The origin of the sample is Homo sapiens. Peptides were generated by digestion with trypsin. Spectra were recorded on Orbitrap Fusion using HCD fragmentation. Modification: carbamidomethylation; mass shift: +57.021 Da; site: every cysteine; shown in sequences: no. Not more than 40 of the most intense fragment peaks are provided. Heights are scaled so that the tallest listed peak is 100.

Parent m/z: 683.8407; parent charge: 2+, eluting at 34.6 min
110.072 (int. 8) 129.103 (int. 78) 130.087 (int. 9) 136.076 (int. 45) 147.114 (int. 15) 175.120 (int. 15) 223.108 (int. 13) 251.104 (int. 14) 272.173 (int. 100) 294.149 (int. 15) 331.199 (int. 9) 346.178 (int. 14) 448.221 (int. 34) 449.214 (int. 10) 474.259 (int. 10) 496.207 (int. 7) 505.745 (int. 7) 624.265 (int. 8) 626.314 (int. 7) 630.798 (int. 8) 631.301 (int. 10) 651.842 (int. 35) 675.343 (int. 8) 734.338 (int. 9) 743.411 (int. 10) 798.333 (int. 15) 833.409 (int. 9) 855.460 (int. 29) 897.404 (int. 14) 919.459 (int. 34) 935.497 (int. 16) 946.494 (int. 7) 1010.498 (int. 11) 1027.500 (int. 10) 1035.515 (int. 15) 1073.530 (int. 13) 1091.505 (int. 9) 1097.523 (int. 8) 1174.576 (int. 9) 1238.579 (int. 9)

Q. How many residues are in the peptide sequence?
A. Length: 12 residues.

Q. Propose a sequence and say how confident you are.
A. {"KFGDPVVQSDM(+15.99)K": 0.99}

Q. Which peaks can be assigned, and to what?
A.
y1+ 147.114
y2+ 294.149
y4+ 496.207
y5+ 624.265
y8+ 919.459
y10+ 1091.505
y11+ 1238.579
b4+ 448.221
b7+ 743.411
b10+ 1073.530
y1-H2O+ 129.103
y1-NH3+ 130.087
y8-CH4SO+ 855.460
y11-CH4SO+ 1174.576
p-CH4SO++ 651.842
internal PVVQSD 626.314

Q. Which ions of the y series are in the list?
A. y1, y2, y4, y5, y8, y10 and y11.

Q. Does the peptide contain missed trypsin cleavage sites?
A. No cut occurred after K1, so the count is 1.

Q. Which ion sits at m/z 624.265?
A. The annotation at m/z 624.265 is y5+, which stands for the last 5 residues (QSDMK), charge 1+.